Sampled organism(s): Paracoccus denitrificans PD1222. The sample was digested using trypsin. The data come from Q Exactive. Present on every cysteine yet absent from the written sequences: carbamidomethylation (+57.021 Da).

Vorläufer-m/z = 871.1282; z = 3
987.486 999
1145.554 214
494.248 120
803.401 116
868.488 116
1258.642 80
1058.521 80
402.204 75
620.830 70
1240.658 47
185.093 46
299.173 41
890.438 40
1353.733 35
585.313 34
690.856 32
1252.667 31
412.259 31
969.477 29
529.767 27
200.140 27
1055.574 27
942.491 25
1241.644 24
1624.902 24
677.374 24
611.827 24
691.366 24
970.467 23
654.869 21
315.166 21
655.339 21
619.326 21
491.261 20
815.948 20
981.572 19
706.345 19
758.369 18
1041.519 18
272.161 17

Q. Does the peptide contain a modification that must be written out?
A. None to report.

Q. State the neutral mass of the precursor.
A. M = (m/z − 1.00728) × 3 = 2610.363 Da.

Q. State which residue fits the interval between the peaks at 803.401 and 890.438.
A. That is a gap of 87.037, so it matches serine (S) (residue mass 87.032).

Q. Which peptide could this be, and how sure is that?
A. AKDPSTASALLNALLSAPSPSQTQSR, secure

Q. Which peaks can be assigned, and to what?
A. y9 (987.486) | y11 (1145.554) | y9++ (494.248) | y7 (803.401) | y12 (1258.642) | y10 (1058.521) | y7++ (402.204) | b13++ (620.830) | b13 (1240.658) | internal-PS (185.093) | internal-LNA (299.173) | y8 (890.438) | b14 (1353.733) | b12++ (585.313) | internal-ALLN (412.259) | y9-H2O (969.477) | y10++ (529.767) | b2 (200.140) | b11 (1055.574) | b10 (942.491) | b17 (1624.902) | b14++ (677.374) | b13-H2O++ (611.827) | y9-NH3 (970.467) | b3 (315.166) | y4 (491.261) | y6 (706.345) | b8 (758.369) | internal-SAL (272.161)

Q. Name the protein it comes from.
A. Transcriptional regulator, GntR family (Pden_3206, A1B6Z3), residues 203 to 228.

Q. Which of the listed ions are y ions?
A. y4, y6, y7, y8, y9, y10, y11 and y12.